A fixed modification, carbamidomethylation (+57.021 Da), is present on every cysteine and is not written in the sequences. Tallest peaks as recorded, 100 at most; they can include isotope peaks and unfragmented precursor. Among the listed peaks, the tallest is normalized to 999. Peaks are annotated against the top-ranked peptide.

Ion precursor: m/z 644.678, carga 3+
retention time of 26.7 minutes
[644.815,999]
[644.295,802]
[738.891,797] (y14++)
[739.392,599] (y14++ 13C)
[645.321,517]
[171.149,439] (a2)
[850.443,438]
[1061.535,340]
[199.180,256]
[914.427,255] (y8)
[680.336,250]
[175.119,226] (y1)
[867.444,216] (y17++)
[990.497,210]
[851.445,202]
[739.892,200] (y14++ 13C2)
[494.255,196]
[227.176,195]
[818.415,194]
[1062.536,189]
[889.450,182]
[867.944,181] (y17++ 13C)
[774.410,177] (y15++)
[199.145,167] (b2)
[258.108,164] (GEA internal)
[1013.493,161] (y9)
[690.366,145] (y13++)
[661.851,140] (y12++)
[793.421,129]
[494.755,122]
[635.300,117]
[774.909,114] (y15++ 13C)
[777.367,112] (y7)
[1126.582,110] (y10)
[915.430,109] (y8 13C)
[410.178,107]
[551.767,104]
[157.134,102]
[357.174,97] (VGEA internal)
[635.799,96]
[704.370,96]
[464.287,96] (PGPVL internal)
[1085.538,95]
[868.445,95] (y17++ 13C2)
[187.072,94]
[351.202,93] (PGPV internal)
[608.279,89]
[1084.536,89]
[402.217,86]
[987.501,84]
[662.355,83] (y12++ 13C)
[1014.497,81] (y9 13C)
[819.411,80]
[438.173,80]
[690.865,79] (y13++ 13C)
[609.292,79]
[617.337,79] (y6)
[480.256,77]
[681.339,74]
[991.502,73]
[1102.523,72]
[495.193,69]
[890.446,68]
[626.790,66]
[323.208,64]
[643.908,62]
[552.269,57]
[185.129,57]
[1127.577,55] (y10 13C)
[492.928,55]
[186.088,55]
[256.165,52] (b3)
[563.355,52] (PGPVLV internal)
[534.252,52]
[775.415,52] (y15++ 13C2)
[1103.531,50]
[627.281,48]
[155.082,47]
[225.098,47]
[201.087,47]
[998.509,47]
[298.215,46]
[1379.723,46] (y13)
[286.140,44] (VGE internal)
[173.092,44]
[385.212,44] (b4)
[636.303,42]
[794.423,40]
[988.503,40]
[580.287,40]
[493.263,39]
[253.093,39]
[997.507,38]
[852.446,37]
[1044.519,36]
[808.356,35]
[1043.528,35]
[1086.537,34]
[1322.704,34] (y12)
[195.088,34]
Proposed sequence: VVGEAPGPVLVHCAAGKDR
Confidence: 99%
PTMs: only the fixed ones | Formula: C83H138N26O25S | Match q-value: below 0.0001 | Protein match: Tyrosine specific protein phosphatase (FRAAL1993, Q0RP91) | Residues: 146-164 | Taxon: Frankia alni | Residues the ladder does not order: P8-V9, A14-D18

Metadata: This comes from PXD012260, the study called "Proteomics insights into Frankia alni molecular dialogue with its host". Organism(s): Frankia alni ACN14a. Peptides were produced with trypsin as the protease. Data acquired on Q Exactive.